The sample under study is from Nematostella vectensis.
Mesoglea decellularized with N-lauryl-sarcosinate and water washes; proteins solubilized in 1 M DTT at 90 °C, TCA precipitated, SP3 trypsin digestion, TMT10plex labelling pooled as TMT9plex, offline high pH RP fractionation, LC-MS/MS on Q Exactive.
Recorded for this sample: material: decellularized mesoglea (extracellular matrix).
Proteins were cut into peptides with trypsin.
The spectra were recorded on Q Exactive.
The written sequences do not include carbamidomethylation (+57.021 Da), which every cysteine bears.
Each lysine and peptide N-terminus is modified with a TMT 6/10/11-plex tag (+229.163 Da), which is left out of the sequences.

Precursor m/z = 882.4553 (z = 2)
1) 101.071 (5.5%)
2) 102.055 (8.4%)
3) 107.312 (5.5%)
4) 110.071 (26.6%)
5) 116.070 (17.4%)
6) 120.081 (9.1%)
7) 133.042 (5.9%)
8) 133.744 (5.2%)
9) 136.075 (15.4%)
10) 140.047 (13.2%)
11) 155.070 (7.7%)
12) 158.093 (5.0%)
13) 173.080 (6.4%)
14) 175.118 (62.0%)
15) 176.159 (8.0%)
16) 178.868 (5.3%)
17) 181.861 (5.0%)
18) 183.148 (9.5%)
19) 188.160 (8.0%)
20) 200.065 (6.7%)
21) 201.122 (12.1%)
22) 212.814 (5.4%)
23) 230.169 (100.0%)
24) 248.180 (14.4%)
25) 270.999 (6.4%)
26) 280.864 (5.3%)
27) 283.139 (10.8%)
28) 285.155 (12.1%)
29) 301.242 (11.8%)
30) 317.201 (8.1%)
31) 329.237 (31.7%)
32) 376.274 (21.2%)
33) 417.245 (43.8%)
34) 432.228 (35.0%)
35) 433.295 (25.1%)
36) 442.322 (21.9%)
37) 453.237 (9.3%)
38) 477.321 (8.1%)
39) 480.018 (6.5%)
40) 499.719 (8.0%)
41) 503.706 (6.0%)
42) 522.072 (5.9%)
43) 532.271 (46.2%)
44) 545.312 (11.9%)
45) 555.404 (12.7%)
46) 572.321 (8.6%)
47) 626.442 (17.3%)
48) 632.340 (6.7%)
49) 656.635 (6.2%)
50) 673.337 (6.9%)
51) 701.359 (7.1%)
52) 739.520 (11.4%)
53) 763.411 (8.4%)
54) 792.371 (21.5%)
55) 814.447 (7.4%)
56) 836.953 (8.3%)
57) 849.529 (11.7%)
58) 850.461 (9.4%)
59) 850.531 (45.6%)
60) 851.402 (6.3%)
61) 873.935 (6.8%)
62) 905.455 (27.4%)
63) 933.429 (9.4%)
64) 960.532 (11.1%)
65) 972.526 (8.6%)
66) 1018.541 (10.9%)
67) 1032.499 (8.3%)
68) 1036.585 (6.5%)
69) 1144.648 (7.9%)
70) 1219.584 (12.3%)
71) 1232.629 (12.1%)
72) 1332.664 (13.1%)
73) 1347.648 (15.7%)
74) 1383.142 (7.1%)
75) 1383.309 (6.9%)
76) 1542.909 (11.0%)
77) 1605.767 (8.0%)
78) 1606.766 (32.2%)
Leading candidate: SDLSCIIVDDIER 0.99
Molecular formula: C71[13C]4H127N18[15N]O27S
Calculated monoisotopic mass: 1762.8974 Da
Precursor error: -0.8 ppm
Intensity explained: 41%
Organism: Nematostella vectensis
Order not fixed by the main ion series: V8-D9, I11-E12
Peak annotations: immonium E at 102.055 | immonium C(cam) at 133.042 | y1-NH3 at 158.093 | y1 at 175.118 | whole tag at 230.169 | b1 at 317.201 | y3 at 417.245 | b2 at 432.228 | y4 at 532.271 | b3 at 545.312 | b4 at 632.340 | b5 at 792.371 | parent-NH3++ at 873.935 | b6 at 905.455 | y8 at 972.526 | b7 at 1018.541 | y10 at 1219.584 | b9 at 1232.629 | y11 at 1332.664 | b10 at 1347.648